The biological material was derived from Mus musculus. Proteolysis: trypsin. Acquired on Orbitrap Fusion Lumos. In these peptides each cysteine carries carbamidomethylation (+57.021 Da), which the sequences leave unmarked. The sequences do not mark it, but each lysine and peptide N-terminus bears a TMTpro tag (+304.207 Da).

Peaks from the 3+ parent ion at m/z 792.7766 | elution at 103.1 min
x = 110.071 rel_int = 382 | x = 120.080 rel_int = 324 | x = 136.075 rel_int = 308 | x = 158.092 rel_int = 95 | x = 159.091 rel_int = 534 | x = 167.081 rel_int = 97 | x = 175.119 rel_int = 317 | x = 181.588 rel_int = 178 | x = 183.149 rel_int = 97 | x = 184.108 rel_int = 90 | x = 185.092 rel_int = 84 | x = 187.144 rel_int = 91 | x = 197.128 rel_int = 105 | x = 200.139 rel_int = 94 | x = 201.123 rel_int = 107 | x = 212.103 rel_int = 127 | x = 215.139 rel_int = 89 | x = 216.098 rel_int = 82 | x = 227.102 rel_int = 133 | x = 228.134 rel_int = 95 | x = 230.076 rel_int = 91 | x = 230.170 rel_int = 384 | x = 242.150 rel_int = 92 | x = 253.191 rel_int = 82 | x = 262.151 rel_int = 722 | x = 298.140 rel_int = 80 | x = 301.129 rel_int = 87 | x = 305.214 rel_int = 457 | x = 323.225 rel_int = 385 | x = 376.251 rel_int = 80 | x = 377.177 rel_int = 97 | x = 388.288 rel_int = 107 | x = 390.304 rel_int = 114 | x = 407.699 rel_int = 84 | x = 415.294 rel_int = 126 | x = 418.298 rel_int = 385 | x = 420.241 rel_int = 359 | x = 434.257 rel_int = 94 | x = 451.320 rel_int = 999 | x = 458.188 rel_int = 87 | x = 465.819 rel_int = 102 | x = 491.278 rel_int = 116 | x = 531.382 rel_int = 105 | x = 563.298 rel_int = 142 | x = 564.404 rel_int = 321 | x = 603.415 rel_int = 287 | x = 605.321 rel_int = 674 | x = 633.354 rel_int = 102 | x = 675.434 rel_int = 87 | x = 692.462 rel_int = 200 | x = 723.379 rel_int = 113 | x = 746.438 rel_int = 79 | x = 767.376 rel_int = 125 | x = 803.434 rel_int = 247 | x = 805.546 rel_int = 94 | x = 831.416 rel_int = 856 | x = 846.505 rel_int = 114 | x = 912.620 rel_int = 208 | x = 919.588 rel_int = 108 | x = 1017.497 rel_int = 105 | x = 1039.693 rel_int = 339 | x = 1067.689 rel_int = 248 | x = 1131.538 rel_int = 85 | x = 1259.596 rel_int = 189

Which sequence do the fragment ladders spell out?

The uncharged mass of the precursor at m/z 792.7766 (3+) is 2375.308 Da.

y series (read from the C-terminus; start 19.018, water plus a proton):
y1 451.320: +432.302 = K(+304.21)
y2 564.404: +113.084 = L/I
y3 692.462: +128.058 = Q
y4 805.546: +113.084 = L/I
y5 919.588: +114.042 = N
Last y -> MH+ (whole peptide): 1456.73 = a stretch that the mass alone does not identify

b ladder, starting at 1.007 for a proton, read from the N-terminus:
b1 420.241: +419.234 = tentatively D, after taking off the terminal +304.21
b2 491.278: +71.037 = A
b3 605.321: +114.043 = N
b5 831.416: +226.095 = perhaps E + P (order unknown)
b6 1017.497: +186.081 = W
b7 1131.538: +114.041 = N
b8 1259.596: +128.058 = Q

Between the cleavages of b 1259.596 and y 919.588, by the precursor mass: 198.14 = tentatively V + V

That gives (419.234 Da)AN(226.095 Da)WNQ(198.14 Da)NLQLK; these steps do not settle the rest. L stands for leucine or isoleucine, which have the same mass.

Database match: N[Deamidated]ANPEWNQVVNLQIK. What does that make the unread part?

419.234 = [TMTpro]-N[Deamidated] (calculated 419.234)
226.095 = PE (calculated 226.095)
198.14 = VV (calculated 198.137)
Peptide mass: 2375.309 Da (calculated).

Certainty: 0.99
Peaks accounted for: 159.091 (immonium W), 305.214 (intact tag), 420.241 (b1), 451.320 (y1), 491.278 (b2), 564.404 (y2), 605.321 (b3), 675.434 (y3-NH3), 692.462 (y3), 805.546 (y4), 831.416 (b5), 919.588 (y5), 1017.497 (b6), 1131.538 (b7), 1259.596 (b8)